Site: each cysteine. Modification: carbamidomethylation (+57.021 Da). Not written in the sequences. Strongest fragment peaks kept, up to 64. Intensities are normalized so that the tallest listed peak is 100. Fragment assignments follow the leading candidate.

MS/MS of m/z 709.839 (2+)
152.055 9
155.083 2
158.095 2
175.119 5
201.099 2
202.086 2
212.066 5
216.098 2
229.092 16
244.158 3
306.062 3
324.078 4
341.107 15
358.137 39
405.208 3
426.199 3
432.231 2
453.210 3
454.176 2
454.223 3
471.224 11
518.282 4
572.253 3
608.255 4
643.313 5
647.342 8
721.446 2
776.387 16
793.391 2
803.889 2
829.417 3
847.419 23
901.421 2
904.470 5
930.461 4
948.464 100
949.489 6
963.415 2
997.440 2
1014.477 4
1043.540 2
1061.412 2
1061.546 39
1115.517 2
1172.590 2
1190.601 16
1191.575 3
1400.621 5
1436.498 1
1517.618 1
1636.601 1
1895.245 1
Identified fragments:
175.119 y1
405.208 y3
647.342 y5
776.387 y6
847.419 y7
948.464 y8
1061.546 y9
1190.601 y10
229.092 b2
358.137 b3
471.224 b4
643.313 b6
1014.477 b9
1115.517 b10
158.095 y1-NH3
829.417 y7-H2O
930.461 y8-H2O
1043.540 y9-H2O
1172.590 y10-H2O
212.066 b2-NH3
341.107 b3-NH3
453.210 b4-H2O
997.440 b9-NH3
201.099 a2
Peptide call: NNEITAEEITER (firm)
Modifications: none
Chemical formula: C57H95N17O25
Intensity explained: 80%
Cleavages seen: 9 of 11
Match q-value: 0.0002
Neutral mass: 1417.663 Da
Residues whose order the peaks leave open: E8-I9

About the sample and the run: Taxonomy: Arabidopsis thaliana. The enzyme used for digestion was trypsin. Spectra from TripleTOF 5600.